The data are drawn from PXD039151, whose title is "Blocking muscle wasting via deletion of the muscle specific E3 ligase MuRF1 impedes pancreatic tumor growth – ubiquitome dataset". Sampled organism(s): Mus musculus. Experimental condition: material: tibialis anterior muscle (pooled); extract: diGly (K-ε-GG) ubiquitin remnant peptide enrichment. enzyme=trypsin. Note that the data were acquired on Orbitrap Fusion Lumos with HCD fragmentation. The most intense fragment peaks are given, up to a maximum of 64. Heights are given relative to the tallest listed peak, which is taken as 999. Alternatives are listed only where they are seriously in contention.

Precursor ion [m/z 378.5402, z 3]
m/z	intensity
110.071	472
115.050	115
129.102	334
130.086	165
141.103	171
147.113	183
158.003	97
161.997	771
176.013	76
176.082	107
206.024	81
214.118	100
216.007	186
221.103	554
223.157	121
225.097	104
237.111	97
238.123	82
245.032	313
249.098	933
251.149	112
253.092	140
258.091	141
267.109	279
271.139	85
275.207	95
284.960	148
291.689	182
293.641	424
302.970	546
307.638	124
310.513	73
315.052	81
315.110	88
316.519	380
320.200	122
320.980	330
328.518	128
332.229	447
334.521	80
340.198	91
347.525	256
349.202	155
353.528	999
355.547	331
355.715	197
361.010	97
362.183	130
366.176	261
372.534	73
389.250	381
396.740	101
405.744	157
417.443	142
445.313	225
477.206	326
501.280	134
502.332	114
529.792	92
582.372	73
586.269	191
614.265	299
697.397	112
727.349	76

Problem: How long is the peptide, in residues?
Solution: Residue count: 8.

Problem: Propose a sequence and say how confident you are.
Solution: EHIDHIK[GG]K
Certainty: confident, 99%
Alternative assignments: nothing close

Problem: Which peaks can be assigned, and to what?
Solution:
147.113 y_1
389.250 y_2
502.332 y_3
320.200 y_4++
267.109 b_2
129.102 y_1-H2O
130.086 y_1-NH3
249.098 b_2-H2O
362.183 b_3-H2O
477.206 b_4-H2O
614.265 b_5-H2O
307.638 b_5-H2O++
727.349 b_6-H2O
372.534 precursor-H2O+++
366.176 internal HID
110.071 immonium H